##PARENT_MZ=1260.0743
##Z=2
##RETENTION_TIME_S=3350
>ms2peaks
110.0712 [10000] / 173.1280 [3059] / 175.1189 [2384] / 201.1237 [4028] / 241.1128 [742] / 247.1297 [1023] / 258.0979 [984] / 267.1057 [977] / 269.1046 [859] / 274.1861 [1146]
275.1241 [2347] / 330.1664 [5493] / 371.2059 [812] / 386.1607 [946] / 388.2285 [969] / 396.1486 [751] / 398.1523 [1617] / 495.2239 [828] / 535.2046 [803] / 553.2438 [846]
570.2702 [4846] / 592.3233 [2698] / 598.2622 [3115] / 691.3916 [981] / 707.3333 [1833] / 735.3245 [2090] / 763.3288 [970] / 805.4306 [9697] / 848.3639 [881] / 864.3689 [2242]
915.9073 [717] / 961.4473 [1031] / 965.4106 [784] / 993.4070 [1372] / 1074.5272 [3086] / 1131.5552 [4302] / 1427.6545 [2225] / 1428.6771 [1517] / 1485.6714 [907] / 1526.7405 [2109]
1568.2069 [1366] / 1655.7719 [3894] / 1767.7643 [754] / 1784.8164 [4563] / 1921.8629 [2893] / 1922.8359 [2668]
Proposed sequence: TVEMHHEEVD(-18.01)QAGPGDNVGFNVR
Est. probability: 85%
Alternative assignments: another sequence or form (15%)
Molecular formula: C106H159N33O37S; Intensity explained: 88%; Bond coverage: 15 of 22; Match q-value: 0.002; Precursor neutral mass: 2518.134 Da
Annotation: y1 = 175.1189; y2 = 274.1861; y3 = 388.2285; y5 = 592.3233; y6 = 691.3916; y7 = 805.4306; y10 = 1074.5272; y11 = 1131.5552; y14 = 1427.6545; y15 = 1526.7405; y16 = 1655.7719; y17 = 1784.8164; y18 = 1921.8629; y18++ = 961.4473; b2 = 201.1237; b3 = 330.1664; b5 = 598.2622; b6 = 735.3245; b7 = 864.3689; b8 = 993.4070; y3-NH3 = 371.2059; y17-NH3 = 1767.7643; b14-NH3++ = 763.3288; a2 = 173.1280; a5 = 570.2702; a6 = 707.3333; a8 = 965.4106; internal MH-CO = 241.1128; internal HH-CO = 247.1297; internal MH = 269.1046; internal HH = 275.1241; internal HEE = 396.1486; internal EMH = 398.1523; internal EMHH = 535.2046; imm. H = 110.0712

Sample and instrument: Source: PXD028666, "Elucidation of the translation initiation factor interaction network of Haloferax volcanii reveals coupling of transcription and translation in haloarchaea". The sample was obtained from Haloferax volcanii. The sample: material: cytoplasmic extract, nickel affinity eluate; extract: His6-tag co-affinity isolation, tryptic digest. The protein sample was treated with trypsin for digestion. The peptide ions were fragmented by HCD; the mass spectrometer was LTQ Orbitrap Velos.